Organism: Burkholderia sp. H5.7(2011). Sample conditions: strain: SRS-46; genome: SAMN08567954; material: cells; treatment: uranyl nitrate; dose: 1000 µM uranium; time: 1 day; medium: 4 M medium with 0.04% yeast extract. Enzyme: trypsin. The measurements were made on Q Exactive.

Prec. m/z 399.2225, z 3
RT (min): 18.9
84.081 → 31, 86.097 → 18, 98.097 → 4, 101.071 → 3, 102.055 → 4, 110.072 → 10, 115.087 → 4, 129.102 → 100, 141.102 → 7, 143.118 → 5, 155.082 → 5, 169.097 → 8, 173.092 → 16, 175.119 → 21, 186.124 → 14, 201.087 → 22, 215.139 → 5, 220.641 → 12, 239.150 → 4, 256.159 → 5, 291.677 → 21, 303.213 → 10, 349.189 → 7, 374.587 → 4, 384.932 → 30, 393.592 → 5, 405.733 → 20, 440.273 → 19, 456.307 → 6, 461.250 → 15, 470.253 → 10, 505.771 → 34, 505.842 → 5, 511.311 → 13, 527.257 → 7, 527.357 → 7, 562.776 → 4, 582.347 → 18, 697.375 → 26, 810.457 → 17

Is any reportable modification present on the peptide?
None to report.

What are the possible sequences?
GKAELDAAHKR
Est. probability: 99%

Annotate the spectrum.
175.119 y1
303.213 y2
440.273 y3
220.641 y3²⁺
511.311 y4
256.159 y4²⁺
582.347 y5
291.677 y5²⁺
697.375 y6
349.189 y6²⁺
810.457 y7
405.733 y7²⁺
470.253 y8²⁺
505.771 y9²⁺
186.124 b2
461.250 y8-H2O²⁺
169.097 b2-NH3
239.150 b3-H2O
173.092 AE-CO internal
201.087 AE internal
84.081 K-NH3 immonium
86.097 L/I immonium
102.055 E immonium
110.072 H immonium

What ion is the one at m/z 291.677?
The peak at m/z 291.677 is y5²⁺: the last 5 residues (AAHKR), charge 2+.